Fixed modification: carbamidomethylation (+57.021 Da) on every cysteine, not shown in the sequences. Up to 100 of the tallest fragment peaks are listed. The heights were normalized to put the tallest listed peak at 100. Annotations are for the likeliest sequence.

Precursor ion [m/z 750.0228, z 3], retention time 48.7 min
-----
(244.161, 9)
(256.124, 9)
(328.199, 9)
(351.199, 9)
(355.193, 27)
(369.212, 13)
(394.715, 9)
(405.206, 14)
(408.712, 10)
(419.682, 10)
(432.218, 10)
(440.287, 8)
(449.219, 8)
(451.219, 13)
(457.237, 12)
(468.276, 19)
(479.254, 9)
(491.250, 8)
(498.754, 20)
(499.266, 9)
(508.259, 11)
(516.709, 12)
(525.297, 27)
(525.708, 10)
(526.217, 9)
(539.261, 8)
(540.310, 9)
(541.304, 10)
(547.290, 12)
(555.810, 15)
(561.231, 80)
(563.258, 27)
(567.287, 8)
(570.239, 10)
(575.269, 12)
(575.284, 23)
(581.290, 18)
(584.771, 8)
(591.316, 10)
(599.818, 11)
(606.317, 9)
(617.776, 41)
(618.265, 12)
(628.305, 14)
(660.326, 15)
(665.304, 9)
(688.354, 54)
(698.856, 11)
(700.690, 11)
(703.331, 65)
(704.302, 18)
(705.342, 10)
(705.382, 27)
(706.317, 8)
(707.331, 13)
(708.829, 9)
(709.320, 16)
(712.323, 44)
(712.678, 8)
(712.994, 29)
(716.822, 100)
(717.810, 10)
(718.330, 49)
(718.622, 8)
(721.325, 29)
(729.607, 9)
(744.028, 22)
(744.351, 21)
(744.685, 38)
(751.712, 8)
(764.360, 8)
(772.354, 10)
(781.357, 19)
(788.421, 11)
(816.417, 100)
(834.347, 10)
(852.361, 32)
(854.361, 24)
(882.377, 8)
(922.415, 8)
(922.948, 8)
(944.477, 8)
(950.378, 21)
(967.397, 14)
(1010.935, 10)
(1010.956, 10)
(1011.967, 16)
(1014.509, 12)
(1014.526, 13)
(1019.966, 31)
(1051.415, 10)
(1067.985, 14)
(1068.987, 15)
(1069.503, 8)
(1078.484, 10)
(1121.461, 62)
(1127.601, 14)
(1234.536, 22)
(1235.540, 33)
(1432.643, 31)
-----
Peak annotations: {"y3": 432.218, "y4": 563.258, "y6": 721.325, "y7": 852.361, "y8": 967.397, "y9++": 525.708, "y10": 1121.461, "y10++": 561.231, "y11": 1234.536, "y11++": 617.776, "y13": 1432.643, "y13++": 716.822, "y20++": 1067.985, "y20+++": 712.323, "b4": 369.212, "b5": 468.276, "b6": 525.297, "b7": 688.354, "b8": 816.417, "b10": 1014.526, "b11": 1127.601, "y6-NH3": 704.302, "y7-H2O": 834.347, "y8-NH3": 950.378, "y9-H2O++": 516.709, "y14-NH3++": 772.354, "y16-NH3++": 882.377, "y19-NH3++": 1010.956, "b4-H2O": 351.199, "a8": 788.421, "parent-H2O+++": 744.028, "parent-NH3+++": 744.351, "internal PSAV": 355.193, "internal PTLAT(-h2o)D": 581.290, "parent-NH3+++ 13C": 744.685, "y11 13C": 1235.540}
Best hit: IPSAVGYQPTLAT(-h2o)DMGTMQER, high
Modified residues: dehydration on T13; Chemical formula: C96H154N26O32S2; Mass error: -8.8 ppm; Intensity explained: 55%; Cleavages seen: 14 of 20; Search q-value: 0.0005; Residues whose order the peaks leave open: P2-A4, P9-T10, G16-T17, Q19-R21

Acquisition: Sample conditions: organism: Macaca fascicularis; material: sperm. The digestion used trypsin. The experiment used timsTOF Pro as its mass spectrometer.